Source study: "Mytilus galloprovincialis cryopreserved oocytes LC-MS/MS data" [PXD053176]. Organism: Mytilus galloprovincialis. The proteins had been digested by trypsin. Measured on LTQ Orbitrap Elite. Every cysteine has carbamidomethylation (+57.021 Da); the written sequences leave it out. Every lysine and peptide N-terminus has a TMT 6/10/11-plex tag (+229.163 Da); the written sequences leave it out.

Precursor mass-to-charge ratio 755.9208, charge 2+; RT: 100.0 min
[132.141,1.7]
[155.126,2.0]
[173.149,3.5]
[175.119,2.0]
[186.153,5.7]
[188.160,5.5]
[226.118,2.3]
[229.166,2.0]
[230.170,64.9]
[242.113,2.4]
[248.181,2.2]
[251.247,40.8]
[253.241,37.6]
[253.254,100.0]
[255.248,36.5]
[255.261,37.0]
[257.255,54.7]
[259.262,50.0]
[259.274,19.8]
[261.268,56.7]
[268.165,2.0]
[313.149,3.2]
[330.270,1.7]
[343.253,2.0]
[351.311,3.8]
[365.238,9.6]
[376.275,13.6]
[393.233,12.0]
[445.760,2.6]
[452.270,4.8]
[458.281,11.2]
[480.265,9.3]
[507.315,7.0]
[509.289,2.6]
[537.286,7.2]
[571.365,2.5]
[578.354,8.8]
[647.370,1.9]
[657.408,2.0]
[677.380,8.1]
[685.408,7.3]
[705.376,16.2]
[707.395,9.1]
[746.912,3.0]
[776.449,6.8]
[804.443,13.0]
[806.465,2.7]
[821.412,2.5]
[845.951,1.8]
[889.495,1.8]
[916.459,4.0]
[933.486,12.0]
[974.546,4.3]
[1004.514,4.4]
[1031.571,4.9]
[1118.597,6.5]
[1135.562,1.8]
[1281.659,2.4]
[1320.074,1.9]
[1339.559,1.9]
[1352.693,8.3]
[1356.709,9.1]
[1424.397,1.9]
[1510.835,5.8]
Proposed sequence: YSGPAVEAMK
How sure: almost certain, 99%
Lower-ranked matches: nothing close
Mods: only the fixed ones
Molecular formula: C62[13C]8H113N13[15N]2O19S
Theoretical neutral mass: 1509.8267 Da
Precursor error: +0.2 ppm
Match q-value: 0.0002
Source protein: 26S proteasome regulatory subunit N6 (MGAL_10B067305, A0A8B6CCJ8)
Residues: 275-284
Organism: Mytilus galloprovincialis
Order not fixed by the main ion series: P4-A5
Peak identities: 230.17: tag ion, 365.24: a1, 376.28: y1, 393.23: b1, 452.27: a2, 480.27: b2, 507.32: y2, 509.29: a3, 537.29: b3, 578.35: y3, 677.38: a5, 705.38: b5, 707.40: y4, 746.91: p-H2O++, 776.45: a6, 804.44: b6, 806.47: y5, 933.49: b7, 974.55: y7, 1004.51: b8, 1031.57: y8, 1118.60: y9, 1135.56: b9, 1510.84: p